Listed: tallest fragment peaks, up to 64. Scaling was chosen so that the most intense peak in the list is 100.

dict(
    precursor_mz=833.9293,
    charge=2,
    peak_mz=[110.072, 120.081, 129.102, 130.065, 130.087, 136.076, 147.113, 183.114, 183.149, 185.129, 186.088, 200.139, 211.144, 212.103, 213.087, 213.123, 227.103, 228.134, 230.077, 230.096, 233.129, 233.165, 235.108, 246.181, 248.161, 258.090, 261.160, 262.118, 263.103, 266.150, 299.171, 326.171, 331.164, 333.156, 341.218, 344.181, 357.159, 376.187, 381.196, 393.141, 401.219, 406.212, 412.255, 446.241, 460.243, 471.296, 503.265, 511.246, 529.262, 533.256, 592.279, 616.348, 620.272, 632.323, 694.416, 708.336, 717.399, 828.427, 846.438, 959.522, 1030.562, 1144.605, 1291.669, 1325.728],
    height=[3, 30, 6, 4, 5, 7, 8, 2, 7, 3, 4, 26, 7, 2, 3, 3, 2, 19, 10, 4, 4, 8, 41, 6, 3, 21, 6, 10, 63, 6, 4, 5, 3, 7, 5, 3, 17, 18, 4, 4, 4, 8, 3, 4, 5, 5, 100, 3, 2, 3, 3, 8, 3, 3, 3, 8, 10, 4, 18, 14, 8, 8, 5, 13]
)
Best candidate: DFLFNAIETLPC[+57.0215]VK
Probability correct: 0.99
Could also be: -
Chemical formula: C77H119N17O22S; Monoisotopic mass: 1665.8436 Da; Intensity explained: 75%; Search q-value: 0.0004; Neutral mass: 1665.844 Da; Residues whose order the peaks leave open: D1-F2
Peak identities:
- imm. F, 120.08
- y(1)-H2O, 129.10
- y(1)-NH3, 130.09
- y(1), 147.11
- internal LP-CO, 183.15
- internal AI, 185.13
- internal NA, 186.09
- internal LP, 211.14
- internal PC[+57.0215]-CO, 230.10
- internal FL-CO, 233.17
- a(2), 235.11
- y(2), 246.18
- internal PC[+57.0215], 258.09
- internal FL, 261.16
- internal FN, 262.12
- b(2), 263.10
- internal NAI, 299.17
- internal IET-H2O, 326.17
- internal FNA, 333.16
- internal IET, 344.18
- internal PC[+57.0215]V, 357.16
- b(3), 376.19
- y(3), 406.21
- internal LFNA, 446.24
- y(4), 503.27
- y(5), 616.35
- b(5)-NH3, 620.27
- b(6), 708.34
- y(6), 717.40
- y(7)-H2O, 828.43
- y(7), 846.44
- y(8), 959.52
- y(9), 1030.56
- y(10), 1144.61
- y(11), 1291.67

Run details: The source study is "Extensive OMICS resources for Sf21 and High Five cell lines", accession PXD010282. The study covers Spodoptera frugiperda and Trichoplusia ni. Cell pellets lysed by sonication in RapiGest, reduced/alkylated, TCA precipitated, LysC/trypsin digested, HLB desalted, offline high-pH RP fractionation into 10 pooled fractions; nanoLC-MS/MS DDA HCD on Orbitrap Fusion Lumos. The sample: strain: Sf21; material: cells; extract: tryptic peptides, high pH reversed-phase prefractionated; method: MaxQuant Andromeda peak list, HCD FTMS. Proteolysis was carried out with trypsin. Fragments with a clear isotope pattern were recalculated as singly charged ions.